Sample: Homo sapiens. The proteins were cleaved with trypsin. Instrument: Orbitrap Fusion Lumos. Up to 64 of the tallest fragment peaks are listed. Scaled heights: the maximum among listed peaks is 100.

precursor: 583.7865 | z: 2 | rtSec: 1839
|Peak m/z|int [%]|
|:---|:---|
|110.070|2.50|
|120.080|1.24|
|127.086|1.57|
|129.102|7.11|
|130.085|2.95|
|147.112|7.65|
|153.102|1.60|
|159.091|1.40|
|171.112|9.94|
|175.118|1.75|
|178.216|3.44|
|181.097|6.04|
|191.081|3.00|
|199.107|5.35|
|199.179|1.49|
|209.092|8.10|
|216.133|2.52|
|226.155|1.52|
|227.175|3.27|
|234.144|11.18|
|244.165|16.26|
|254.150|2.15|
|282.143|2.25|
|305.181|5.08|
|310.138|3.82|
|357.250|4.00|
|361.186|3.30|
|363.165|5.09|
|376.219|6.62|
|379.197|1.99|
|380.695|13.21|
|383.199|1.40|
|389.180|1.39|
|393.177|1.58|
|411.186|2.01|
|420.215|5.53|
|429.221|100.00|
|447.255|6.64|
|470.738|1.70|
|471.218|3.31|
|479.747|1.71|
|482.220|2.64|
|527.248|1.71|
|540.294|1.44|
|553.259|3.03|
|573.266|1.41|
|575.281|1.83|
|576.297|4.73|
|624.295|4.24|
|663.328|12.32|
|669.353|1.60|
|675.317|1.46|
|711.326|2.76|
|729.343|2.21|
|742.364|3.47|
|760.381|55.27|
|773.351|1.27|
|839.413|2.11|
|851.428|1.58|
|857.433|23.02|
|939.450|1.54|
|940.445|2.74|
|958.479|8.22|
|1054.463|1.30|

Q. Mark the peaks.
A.
  429.221 y9^2
  760.381 y8
  857.433 y9
  380.695 y8^2
  663.328 y7
  234.144 y2
  171.112 int PT-CO
  958.479 y10
  209.092 b2
  147.112 y1
  129.102 y1-H2O
  447.255 y5
  376.219 y4
  181.097 a2
  420.215 y9-H2O^2
  199.107 int PT
  305.181 y3
  576.297 y6
  310.138 b3
  742.364 y8-H2O
  553.259 int PPSEAA
  191.081 b2-H2O
  130.085 y1-NH3
  482.220 int PPSEA
  216.133 y2-H2O
  282.143 a3
  411.186 int PPSE
  479.747 y10^2
  470.738 y10-H2O^2
  573.266 b6-H2O
  389.180 b4-H2O
  773.351 b8-H2O

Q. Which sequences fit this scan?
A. (pyro)-QPTPPSEAAASK (confidence 0.99)

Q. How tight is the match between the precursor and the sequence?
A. Calc. m/z 583.7880, error -2.6 ppm.

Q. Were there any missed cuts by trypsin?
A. Zero missed sites.

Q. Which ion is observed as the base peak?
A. The peak at m/z 429.221 is the ion y9^2, which here means the last 9 residues (PPSEAAASK), charge 2+.

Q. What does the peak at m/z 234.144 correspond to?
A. For m/z 234.144, the assignment is y2: the last 2 residues (SK), charge 1+.